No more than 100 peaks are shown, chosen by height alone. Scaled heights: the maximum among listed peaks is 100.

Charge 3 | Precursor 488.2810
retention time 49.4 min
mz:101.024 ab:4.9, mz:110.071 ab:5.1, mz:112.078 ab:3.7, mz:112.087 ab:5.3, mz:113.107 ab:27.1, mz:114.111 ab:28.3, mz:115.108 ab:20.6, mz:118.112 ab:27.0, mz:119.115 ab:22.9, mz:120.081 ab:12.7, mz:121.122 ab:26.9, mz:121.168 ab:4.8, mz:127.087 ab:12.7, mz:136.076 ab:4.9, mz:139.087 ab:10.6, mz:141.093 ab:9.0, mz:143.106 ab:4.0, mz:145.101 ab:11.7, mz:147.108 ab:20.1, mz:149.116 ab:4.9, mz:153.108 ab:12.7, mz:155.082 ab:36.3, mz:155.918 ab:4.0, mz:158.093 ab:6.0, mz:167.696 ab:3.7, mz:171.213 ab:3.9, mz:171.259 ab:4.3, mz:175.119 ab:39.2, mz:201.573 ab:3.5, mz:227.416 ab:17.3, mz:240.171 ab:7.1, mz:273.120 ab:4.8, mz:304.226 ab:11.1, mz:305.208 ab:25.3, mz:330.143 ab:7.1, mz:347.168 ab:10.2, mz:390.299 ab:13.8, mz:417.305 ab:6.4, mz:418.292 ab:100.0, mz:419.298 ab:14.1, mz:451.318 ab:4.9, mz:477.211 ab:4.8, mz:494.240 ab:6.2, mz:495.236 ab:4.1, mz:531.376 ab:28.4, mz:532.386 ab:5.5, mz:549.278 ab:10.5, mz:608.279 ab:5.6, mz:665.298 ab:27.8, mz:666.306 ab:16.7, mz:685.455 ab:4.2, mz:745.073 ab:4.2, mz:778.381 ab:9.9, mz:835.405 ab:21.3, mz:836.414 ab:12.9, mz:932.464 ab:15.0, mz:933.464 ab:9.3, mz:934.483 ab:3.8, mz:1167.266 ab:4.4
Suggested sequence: [+304.2054]-IIPGIGNFGDR
Confidence: very high, 99%
Elemental formula: C59[13C]7H107N18[15N]O18; Monoisotopic mass: 1461.8247 Da; Intensity explained: 71%; Cleavages seen: 9 of 10; Protein: Uridine-cytidine kinase (UCKL1, A0A8C2QUJ2); Taxon: Capra hircus; Neutral mass: 1461.821 Da
Ions assigned:
  112.087 Imm-R-NH3
  113.107 reporter
  114.111 reporter
  115.108 reporter
  118.112 reporter
  119.115 reporter
  121.122 reporter
  127.087 internal-PG-CO
  155.082 internal-PG
  158.093 y1-NH3
  175.119 y1
  273.120 y2-NH3
  330.143 y3-NH3
  347.168 y3
  390.299 a1
  418.292 b1
  419.298 b1 isotope
  477.211 y4-NH3
  494.240 y4
  531.376 b2
  608.279 y5
  665.298 y6
  666.306 y6 isotope
  685.455 b4
  778.381 y7
  835.405 y8
  836.414 y8 isotope
  932.464 y9
  933.464 y9 isotope

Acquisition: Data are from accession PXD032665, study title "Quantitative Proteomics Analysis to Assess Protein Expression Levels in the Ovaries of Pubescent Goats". The sample under study is from Capra hircus. Recorded for this sample: strain: Anhui white goat; material: ovary; itraq mix: prepubertal and pubertal ovaries. enzyme=trypsin. The instrument in this experiment was Q Exactive HF.